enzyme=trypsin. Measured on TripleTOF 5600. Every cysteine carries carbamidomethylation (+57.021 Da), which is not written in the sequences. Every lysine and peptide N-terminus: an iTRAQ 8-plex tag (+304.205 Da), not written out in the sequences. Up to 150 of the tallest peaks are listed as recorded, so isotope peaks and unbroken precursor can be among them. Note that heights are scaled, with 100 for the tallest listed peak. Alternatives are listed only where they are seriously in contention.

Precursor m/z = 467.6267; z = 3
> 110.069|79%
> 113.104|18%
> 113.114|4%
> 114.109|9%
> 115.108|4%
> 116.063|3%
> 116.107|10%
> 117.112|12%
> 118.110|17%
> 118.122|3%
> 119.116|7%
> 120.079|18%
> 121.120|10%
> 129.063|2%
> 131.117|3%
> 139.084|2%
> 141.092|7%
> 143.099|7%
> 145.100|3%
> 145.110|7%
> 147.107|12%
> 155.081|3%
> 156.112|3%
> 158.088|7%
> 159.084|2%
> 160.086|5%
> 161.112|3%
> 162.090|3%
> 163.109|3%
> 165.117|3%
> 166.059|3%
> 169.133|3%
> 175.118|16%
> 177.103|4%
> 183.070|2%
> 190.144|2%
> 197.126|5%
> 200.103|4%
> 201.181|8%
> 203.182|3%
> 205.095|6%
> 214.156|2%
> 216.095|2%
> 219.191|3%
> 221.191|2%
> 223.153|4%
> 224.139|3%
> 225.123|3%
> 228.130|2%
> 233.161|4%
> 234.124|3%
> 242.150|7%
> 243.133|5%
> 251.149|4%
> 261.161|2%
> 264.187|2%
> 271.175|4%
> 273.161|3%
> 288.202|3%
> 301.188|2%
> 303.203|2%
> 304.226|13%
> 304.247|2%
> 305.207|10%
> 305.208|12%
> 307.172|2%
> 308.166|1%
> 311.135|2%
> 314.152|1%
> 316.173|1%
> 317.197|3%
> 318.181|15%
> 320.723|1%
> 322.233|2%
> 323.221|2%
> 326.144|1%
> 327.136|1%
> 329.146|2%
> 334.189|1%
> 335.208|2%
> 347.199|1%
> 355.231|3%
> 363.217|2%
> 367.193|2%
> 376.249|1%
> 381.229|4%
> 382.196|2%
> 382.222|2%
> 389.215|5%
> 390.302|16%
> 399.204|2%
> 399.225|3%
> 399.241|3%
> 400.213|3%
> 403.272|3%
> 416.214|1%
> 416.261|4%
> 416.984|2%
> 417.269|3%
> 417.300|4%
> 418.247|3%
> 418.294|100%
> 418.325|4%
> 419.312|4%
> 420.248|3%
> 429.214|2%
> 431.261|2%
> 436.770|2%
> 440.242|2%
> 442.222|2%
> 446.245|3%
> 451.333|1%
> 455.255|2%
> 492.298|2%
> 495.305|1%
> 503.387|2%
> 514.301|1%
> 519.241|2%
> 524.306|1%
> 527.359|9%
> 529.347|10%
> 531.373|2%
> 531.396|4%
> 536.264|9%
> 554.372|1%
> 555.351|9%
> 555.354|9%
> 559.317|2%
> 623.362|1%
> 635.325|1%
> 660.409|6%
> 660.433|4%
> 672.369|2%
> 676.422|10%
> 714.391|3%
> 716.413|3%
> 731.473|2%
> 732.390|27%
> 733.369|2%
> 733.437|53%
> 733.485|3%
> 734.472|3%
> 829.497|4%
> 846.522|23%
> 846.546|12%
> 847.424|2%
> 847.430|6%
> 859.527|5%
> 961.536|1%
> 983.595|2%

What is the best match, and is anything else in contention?
LHLGFIQIR [0.99]

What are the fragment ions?
* 110.069 = immonium H
* 113.104 = tag reporter
* 113.114 = tag reporter
* 114.109 = tag reporter
* 115.108 = tag reporter
* 116.107 = tag reporter
* 117.112 = tag reporter
* 118.110 = tag reporter
* 118.122 = tag reporter
* 119.116 = tag reporter
* 121.120 = tag reporter
* 175.118 = y1
* 214.156 = int IQ-CO
* 242.150 = int IQ
* 251.149 = int HL
* 261.161 = int FI
* 271.175 = y2-NH3
* 288.202 = y2
* 318.181 = int LGF
* 390.302 = a1
* 399.241 = y3-NH3
* 416.261 = y3
* 418.294 = b1
* 436.770 = b5 2+
* 492.298 = y8 2+
* 527.359 = a2
* 529.347 = y4
* 555.354 = b2
* 676.422 = y5
* 716.413 = y6-NH3
* 733.437 = y6
* 829.497 = y7-NH3
* 846.522 = y7
* 983.595 = y8

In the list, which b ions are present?
b1, b2 and b5.

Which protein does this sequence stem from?
Putative RNA-binding protein Luc7-like 1 (Luc7l, Q9CYI4), residues 214 to 222.

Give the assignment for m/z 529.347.
The signal at m/z 529.347 corresponds to y4, namely the last 4 residues (IQIR), charge 1+.

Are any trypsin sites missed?
None were missed.